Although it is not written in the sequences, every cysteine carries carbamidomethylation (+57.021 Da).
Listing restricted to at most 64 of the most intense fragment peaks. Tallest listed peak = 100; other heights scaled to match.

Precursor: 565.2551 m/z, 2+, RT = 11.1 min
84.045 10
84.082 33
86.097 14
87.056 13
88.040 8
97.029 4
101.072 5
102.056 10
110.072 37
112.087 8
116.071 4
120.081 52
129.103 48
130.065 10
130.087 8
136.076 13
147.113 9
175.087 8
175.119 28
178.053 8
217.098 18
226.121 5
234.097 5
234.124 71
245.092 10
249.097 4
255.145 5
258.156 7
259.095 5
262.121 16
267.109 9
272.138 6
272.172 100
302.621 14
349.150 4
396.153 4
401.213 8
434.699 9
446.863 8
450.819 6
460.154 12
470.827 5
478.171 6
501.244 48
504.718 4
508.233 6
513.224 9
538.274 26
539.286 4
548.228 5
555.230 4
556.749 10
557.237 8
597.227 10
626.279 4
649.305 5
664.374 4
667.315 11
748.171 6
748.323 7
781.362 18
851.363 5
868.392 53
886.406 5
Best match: NFSNEHEPR
Confidence: 99%
Chemical formula: C47H68N16O17
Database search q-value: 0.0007
Stretches of unproven order: none
Fragment matches:
84.045 10 imm(E-H2O)
84.082 33 unknown
86.097 14 unknown
87.056 13 a1
88.040 8 unknown
97.029 4 unknown
101.072 5 unknown
102.056 10 imm(E)
110.072 37 imm(H)
112.087 8 imm(R-NH3)
116.071 4 unknown
120.081 52 imm(F)
129.103 48 unknown
130.065 10 unknown
130.087 8 unknown
136.076 13 unknown
147.113 9 unknown
175.087 8 unknown
175.119 28 y1
178.053 8 unknown
217.098 18 unknown
226.121 5 unknown
234.097 5 unknown
234.124 71 a2
245.092 10 b2-NH3
249.097 4 int(EH-H2O)
255.145 5 y2-NH3
258.156 7 unknown
259.095 5 unknown
262.121 16 b2
267.109 9 int(EH)
272.138 6 unknown
272.172 100 y2
302.621 14 unknown
349.150 4 b3
396.153 4 int(EHE)
401.213 8 y3
434.699 9 y7(2+)
446.863 8 unknown
450.819 6 unknown
460.154 12 unknown
470.827 5 unknown
478.171 6 unknown
501.244 48 unknown
504.718 4 unknown
508.233 6 y8(2+)
513.224 9 unknown
538.274 26 y4
539.286 4 unknown
548.228 5 unknown
555.230 4 unknown
556.749 10 precursor-NH3(2+)
557.237 8 unknown
597.227 10 unknown
626.279 4 unknown
649.305 5 y5-H2O
664.374 4 unknown
667.315 11 y5
748.171 6 unknown
748.323 7 unknown
781.362 18 y6
851.363 5 y7-NH3
868.392 53 y7
886.406 5 unknown

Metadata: Sample from Plasmodium falciparum 3D7. Recorded for this sample: material: parasite lysate (asexual erythrocytic stages); genotype: PfCullin-1 GFP knock-in; treatment: GFP-Trap immunoprecipitation; time: asynchronous culture; medium: RPMI 1640-albumax with human erythrocytes; extract: GFP-Trap eluate, in-gel tryptic digest. Proteins were cut into peptides with trypsin. Instrument: Q Exactive HF, HCD.